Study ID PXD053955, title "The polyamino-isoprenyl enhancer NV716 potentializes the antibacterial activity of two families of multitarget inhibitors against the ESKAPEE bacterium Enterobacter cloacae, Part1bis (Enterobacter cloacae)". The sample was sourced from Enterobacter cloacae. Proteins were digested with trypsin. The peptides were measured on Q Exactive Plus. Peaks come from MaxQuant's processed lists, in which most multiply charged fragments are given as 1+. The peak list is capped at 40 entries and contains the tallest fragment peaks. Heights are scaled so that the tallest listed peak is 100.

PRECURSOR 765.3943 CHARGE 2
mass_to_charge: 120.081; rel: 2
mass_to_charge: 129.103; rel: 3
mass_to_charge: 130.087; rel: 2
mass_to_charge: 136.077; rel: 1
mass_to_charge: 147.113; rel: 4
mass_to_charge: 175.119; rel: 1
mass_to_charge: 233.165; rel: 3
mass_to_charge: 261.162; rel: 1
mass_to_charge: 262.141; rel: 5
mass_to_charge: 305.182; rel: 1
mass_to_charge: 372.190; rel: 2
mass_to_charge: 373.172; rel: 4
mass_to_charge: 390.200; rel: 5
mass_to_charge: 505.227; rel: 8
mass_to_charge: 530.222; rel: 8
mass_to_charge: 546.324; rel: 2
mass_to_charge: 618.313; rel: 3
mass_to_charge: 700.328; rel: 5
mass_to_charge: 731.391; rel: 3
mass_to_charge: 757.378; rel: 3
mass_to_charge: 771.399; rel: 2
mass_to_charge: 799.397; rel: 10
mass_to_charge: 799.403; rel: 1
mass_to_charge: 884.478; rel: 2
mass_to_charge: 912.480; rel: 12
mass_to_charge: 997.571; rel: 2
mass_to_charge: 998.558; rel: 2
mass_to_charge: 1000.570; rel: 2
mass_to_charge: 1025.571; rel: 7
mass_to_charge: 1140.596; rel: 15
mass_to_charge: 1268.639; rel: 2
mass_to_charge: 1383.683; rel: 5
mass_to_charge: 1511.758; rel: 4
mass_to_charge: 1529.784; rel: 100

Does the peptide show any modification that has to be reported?
No modification to report.

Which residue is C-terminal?
Lysine (K)

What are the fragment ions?
147.113  y1+ +K
262.141  y2+ +D
390.200  y3+ +Q
505.227  y4+ +D
618.313  y5+ +I
731.391  y6+ +L
1000.570  y9+ +GIV
530.222  b4+
700.328  b6+ +GI
799.397  b7+ +V
912.480  b8+ +L
1025.571  b9+ +I
1140.596  b10+ +D
1268.639  b11+ +Q
1383.683  b12+ +D
129.103  y1-H2O+
130.087  y1-NH3+
372.190  y3-H2O+
373.172  y3-NH3+
771.399  a7+
997.571  a9+
1529.784  precursor+

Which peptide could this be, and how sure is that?
REEDGIVLIDQDK (confidence 99%)

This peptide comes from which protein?
nitrate reductase (quinone) (narH, A0AA42R1T4), residues 203 to 215 (not unique: other genes encoding it, 2).